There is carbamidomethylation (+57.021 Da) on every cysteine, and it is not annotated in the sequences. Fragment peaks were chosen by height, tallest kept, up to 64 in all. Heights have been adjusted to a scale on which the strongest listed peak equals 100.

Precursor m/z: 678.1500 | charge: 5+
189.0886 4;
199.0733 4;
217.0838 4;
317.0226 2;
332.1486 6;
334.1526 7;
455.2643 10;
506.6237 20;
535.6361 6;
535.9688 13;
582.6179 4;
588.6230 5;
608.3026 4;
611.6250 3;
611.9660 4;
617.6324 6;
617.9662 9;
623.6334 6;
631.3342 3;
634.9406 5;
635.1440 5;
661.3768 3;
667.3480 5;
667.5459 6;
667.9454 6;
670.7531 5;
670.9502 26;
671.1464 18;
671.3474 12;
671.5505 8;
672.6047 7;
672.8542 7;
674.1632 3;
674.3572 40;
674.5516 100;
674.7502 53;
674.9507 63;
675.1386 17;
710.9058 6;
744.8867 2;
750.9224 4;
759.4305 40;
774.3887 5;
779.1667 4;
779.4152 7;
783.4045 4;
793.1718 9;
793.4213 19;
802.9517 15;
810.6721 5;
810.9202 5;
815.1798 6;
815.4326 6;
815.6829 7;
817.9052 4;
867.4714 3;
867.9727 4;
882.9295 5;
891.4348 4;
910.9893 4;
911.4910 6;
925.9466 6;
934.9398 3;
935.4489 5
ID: ESGPGQKRPN[Deamidated]KQEESESPVERPLKENPPNK
Confidence in the match: speculative, 30%
Next best: ESGPGQKRPNKQ[Deamidated]EESESPVERPLKENPPNK (speculative, 25%); ESGPGQ[Deamidated]KRPNKQEESESPVERPLKENPPNK (speculative, 20%); ESGPGQKRPNKQEESESPVERPLKENPPNK with an M+1 precursor (speculative, 10%)
Protein: SRSF protein kinase 1 (SRPK1, Q96SB4); Position in protein: 295-324; Organism: Homo sapiens; Precursor neutral mass: 3385.714 Da
Matched peaks, taking the likeliest candidate:
| m/z | ion |
|---|---|
| 189.0886 | a2 |
| 199.0733 | b2-H2O |
| 217.0838 | b2 |
| 455.2643 | y4 |
| 506.6237 | y13^3+ |
| 535.6361 | y14^3+ |
| 634.9406 | y28^5+ |
| 635.1440 | y28^5+ M+1 |
| 661.3768 | y11^2+ |
| 674.5516 | p-H2O^5+ |
| 674.7502 | p-NH3^5+ |
| 674.9507 | p-NH3^5+ M+1 |
| 710.9058 | y12^2+ |
| 750.9224 | y13-NH3^2+ |
| 759.4305 | y13^2+ |
| 802.9517 | y14^2+ |
| 867.4714 | y15^2+ |
| 867.9727 | y15^2+ M+1 |
| 882.9295 | b16-H2O^2+ |
| 910.9893 | y16^2+ |
| 911.4910 | y16^2+ M+1 |
| 935.4489 | b17^2+ |

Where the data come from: The material is from Homo sapiens. Protease: trypsin. Peptides were fragmented with HCD.